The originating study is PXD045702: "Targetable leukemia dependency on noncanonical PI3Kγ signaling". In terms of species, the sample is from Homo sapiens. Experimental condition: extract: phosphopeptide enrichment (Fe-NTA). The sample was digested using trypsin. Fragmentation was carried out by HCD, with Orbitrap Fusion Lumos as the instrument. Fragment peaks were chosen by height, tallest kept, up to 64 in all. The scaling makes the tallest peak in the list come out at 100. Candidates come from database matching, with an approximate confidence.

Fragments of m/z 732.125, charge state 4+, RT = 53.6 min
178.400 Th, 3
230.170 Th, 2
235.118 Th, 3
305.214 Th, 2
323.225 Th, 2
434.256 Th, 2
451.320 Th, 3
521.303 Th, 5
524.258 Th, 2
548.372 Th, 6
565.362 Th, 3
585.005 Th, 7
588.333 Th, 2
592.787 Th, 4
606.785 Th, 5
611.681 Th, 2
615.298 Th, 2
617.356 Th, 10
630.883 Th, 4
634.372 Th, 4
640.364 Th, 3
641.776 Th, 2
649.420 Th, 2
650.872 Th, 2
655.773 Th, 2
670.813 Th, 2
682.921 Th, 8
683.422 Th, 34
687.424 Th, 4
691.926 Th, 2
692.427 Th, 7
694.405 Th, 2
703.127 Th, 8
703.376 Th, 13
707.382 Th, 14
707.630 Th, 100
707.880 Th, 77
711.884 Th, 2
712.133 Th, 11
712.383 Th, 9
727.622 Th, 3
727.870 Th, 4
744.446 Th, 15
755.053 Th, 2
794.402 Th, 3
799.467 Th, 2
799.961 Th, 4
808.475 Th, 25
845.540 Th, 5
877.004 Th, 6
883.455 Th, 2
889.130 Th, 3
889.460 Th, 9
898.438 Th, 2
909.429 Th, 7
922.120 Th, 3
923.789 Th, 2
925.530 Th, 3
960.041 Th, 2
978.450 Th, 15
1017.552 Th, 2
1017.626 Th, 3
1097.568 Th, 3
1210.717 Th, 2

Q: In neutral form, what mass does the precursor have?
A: Using (m/z − 1.00728) × 4, the mass is 2924.471 Da.

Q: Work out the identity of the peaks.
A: 451.320: y1, 565.362: y2, 694.405: y3, 1017.626: y6, 630.883: y8++, 687.424: y9++, 744.446: y10++, 808.475: y11++, 877.004: y12++, 585.005: y12+++, 925.530: y13++, 617.356: y13+++, 434.256: b1, 634.372: b3, 794.402: b4, 909.429: b5, 655.773: b8++, 799.467: y11-H2O++, 799.961: y11-NH3++, 960.041: y14-H3PO4++, 1017.552: y15-H3PO4++, 1097.568: y16-H3PO4++, 978.450: b6-H3PO4, 606.785: b8-H3PO4++, 670.813: b9-H3PO4++, 707.630: precursor-H3PO4++++, 727.622: precursor-H2O++++, 727.870: precursor-NH3++++, 235.118: internal PH, 305.214: whole tag, 707.880: precursor-H3PO4++++ 13C

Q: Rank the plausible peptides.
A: [TMTpro]-ESLC[Carbamidomethyl]DS[Phospho]PHQNLSRPLLENK[TMTpro], 0.99

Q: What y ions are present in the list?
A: y1, y2, y3, y6, y8, y9, y10, y11, y12 and y13.

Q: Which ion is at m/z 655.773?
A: mz=655.773; ion=b8++; description=the first 8 residues (ESLCDSPH), charge 2+

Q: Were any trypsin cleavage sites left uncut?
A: None present.

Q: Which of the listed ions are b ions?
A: b1, b3, b4, b5 and b8.